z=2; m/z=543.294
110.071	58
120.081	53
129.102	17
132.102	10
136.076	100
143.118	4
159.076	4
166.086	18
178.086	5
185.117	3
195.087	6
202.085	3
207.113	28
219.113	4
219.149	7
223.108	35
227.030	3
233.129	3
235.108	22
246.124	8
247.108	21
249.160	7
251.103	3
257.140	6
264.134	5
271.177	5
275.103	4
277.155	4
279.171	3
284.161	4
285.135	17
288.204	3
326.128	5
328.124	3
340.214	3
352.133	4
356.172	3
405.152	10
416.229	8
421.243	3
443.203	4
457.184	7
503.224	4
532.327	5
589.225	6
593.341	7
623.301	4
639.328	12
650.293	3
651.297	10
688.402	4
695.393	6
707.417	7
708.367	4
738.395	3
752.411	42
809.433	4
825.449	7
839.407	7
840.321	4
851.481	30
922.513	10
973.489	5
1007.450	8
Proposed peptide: YAVGYMLRL 99%
Mods: none
Monoisotopic mass: 1084.5739 Da
Taxon: Homo sapiens
Peaks accounted for:
  132.10 y1
  288.20 y2
  532.33 y4
  695.39 y5
  752.41 y6
  851.48 y7
  922.51 y8
  235.11 b2
  271.18 y2-NH3
  207.11 a2
  352.13 int GYM
  136.08 imm(Y)

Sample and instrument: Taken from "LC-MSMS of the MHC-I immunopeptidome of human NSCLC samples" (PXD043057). The sample was prepared from Homo sapiens. Experimental condition: material: lung tumor tissue; clinical group: non-small cell lung carcinoma; extract: MHC class I immunoprecipitation (W6/32), eluted peptides. Data were acquired on peptides that had not been treated with a protease. The instrument used was orbitrap.